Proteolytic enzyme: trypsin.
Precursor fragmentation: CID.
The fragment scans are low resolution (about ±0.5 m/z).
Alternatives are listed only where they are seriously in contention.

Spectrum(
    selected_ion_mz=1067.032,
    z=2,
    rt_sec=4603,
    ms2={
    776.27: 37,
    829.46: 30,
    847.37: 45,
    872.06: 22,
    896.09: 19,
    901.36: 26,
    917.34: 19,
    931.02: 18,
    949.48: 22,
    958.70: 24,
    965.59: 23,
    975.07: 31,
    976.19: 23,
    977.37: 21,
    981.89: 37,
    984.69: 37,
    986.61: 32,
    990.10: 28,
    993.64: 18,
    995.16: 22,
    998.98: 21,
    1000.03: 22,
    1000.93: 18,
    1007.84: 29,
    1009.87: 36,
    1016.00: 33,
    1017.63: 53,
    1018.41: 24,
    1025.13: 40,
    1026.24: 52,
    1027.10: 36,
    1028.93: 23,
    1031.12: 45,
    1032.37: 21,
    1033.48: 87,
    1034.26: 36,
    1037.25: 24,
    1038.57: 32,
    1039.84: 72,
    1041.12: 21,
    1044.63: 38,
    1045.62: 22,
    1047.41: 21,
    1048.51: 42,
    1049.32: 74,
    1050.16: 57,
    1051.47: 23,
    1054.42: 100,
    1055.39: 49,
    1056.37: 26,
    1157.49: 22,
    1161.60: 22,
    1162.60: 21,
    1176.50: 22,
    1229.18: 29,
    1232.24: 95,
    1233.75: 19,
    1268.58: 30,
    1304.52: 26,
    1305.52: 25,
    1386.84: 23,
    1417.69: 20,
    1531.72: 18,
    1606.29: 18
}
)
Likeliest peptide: SSLDAEILQLSEANASLEDK (90%)
Molecular formula: C89H149N23O37 | Intensity explained: 11% | Bonds covered: 6 of 19 | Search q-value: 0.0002 | Observed mass: 2132.049 Da
Marked peaks: 776.27: y7, 829.46: b8, 847.37: y8, 1157.49: b11, 1176.50: y11, 1304.52: y12, 1305.52: y12 iso1, 1417.69: y13